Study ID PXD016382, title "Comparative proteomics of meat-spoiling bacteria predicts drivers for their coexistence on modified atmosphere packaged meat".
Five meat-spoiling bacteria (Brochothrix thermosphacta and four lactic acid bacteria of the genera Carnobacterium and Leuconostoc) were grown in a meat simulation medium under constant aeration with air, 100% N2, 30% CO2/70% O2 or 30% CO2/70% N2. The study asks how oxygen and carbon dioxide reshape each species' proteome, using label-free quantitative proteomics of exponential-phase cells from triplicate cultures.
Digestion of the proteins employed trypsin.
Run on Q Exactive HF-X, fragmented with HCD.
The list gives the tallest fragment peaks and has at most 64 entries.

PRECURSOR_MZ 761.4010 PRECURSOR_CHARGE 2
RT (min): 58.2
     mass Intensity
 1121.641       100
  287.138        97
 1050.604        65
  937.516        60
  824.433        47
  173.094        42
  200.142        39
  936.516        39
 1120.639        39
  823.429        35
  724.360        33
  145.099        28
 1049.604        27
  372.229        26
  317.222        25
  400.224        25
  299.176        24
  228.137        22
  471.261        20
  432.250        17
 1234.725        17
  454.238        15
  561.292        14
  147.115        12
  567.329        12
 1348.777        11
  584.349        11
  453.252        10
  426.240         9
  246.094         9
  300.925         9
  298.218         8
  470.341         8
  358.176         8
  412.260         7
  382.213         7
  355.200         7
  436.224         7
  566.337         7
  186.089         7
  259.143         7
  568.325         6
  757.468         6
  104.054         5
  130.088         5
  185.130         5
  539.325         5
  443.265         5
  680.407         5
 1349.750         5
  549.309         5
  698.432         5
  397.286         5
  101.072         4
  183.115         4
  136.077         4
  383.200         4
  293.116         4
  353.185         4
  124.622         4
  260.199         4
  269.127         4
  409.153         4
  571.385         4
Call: MNYEQVWTPLLK (prob. 0.90)
Modifications: none | Formula: C71H108N16O19S | Error: +11.6 ppm | Protein: ASCH domain-containing protein (C122C_0574, A0A9Q3SYQ9)
Identified fragments: 101.072 (immonium Q) | 104.054 (immonium M) | 130.088 (y1-NH3) | 136.077 (immonium Y) | 147.115 (y1) | 246.094 (b2) | 260.199 (y2) | 409.153 (b3) | 470.341 (y4) | 571.385 (y5) | 757.468 (y6)
Likely also present: TANIALLVYEDGIK (2+, m/z 760.43): 173.094 (b2) | 287.138 (b3) | 317.222 (y3) | 400.224 (b4) | 432.250 (y4) | 471.261 (b5) | 561.292 (y5) | 584.349 (b6) | 724.360 (y6) | 823.429 (y7) | 936.516 (y8) | 1049.604 (y9) | 1120.639 (y10)